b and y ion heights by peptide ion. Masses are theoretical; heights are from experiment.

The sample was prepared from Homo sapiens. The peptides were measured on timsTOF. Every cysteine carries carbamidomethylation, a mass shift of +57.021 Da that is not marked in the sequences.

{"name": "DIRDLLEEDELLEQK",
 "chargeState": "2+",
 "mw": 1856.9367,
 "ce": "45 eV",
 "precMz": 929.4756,
 "mz": [385.22, 404.21, 500.25, 517.30, 726.41, 759.42, 855.46, 874.45, 1003.49, 1099.53, 1132.54, 1228.57, 1583.78],
 "y": [81, 100, 11, 42, 36, 71, 64, 82, 37, 32, 49, 43, 11],
 "annotation": ["b3", "y3", "b4", "y4", "b6", "y6", "b7", "y7", "y8", "b9", "y9", "b10", "b13"]}

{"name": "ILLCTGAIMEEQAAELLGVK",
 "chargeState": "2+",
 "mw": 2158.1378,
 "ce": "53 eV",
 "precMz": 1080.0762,
 "mz": [303.20, 340.26, 416.29, 500.29, 529.37, 601.34, 729.40, 729.45, 800.49, 842.48, 973.52, 1057.59, 1102.56, 1186.63, 1317.67],
 "y": [59, 65, 82, 74, 83, 69, 56, 88, 11, 49, 100, 78, 51, 68, 71],
 "annotation": ["y3", "b3", "y4", "b4", "y5", "b5", "b7", "y7", "y8", "b8", "b9", "y10", "b10", "y11", "y12"]}

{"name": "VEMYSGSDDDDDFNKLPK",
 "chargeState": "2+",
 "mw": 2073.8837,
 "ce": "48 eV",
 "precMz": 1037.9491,
 "mz": [244.17, 523.22, 599.39, 746.46, 1091.54],
 "y": [7, 58, 50, 100, 39],
 "annotation": ["y2", "b4", "y5", "y6", "y9"]}